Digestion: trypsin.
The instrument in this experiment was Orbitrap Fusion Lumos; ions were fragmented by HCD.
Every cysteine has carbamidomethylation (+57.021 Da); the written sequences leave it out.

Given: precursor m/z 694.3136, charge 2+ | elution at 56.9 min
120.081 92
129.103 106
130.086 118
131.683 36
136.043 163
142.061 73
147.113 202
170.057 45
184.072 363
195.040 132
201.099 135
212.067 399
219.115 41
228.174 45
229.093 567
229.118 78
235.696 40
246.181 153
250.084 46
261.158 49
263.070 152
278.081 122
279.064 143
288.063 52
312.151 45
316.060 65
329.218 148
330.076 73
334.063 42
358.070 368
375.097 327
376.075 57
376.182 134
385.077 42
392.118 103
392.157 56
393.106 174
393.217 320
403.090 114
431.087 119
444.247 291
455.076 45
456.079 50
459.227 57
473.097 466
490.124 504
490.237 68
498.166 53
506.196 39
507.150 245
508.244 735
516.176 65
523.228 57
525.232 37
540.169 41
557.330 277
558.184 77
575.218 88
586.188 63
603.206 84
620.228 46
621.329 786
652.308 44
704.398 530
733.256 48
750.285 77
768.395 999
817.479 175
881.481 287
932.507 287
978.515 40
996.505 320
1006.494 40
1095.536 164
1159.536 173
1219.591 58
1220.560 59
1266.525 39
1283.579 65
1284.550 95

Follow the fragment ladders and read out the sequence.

Precursor (2+) at m/z 694.3136: neutral mass 1386.613 Da.

y ions in order from the C-terminus, measured from water plus a proton (19.018):
y1 147.113: +128.095 = K
y2 246.181: +99.068 = V
y3 393.217: +147.036 = M(+15.99)
y4 508.244: +115.027 = D
y5 621.329: +113.085 = L/I
y6 768.395: +147.066 = F
y7 881.481: +113.086 = L/I
y8 996.505: +115.024 = D
y9 1159.536: +163.031 = M(+31.99)
MH+ exceeds the last y ion by 228.08, corresponding to a gap that may be M + P, or N + N (this step gives no order)

Reading the b ions from the N-terminus, with a proton (1.007) as the start:
b2 229.093: +228.086 = a gap that may be M + P, or N + N (this step gives no order)
b4 507.150: +278.057 = a gap that may be M + M(+15.99) (this step gives no order)
b5 620.228: +113.078 = L/I

Result: [228.086 Da]M[Dioxidation]DLFLDM[Oxidation]VK, incomplete where a mass is shown. Mass does not tell L from I, so L stands for either.

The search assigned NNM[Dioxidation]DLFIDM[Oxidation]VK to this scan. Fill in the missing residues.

228.086: NN, 228.086 by calculation
The peptide's calculated mass is 1386.616 Da.

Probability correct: 90%
Marked peaks:
* 147.11 = y_1
* 246.18 = y_2
* 393.22 = y_3
* 508.24 = y_4
* 621.33 = y_5
* 768.40 = y_6
* 881.48 = y_7
* 996.51 = y_8
* 1159.54 = y_9
* 229.09 = b_2
* 507.15 = b_4
* 620.23 = b_5
* 129.10 = y_1-H2O
* 130.09 = y_1-NH3
* 329.22 = y_3-CH4SO
* 444.25 = y_4-CH4SO
* 490.24 = y_4-H2O
* 557.33 = y_5-CH4SO
* 704.40 = y_6-CH4SO
* 817.48 = y_7-CH4SO
* 932.51 = y_8-CH4SO
* 1095.54 = y_9-CH4SO
* 212.07 = b_2-NH3
* 375.10 = b_3-NH3
* 490.12 = b_4-NH3
* 603.21 = b_5-NH3
* 201.10 = a_2
* 229.12 = internal DL
* 250.08 = internal NM[Dioxidation]-CO
* 261.16 = internal LF
* 263.07 = internal DM[Oxidation]
* 278.08 = internal NM[Dioxidation]
* 279.06 = internal M[Dioxidation]D
* 393.11 = internal NM[Dioxidation]D
* 120.08 = Imm-F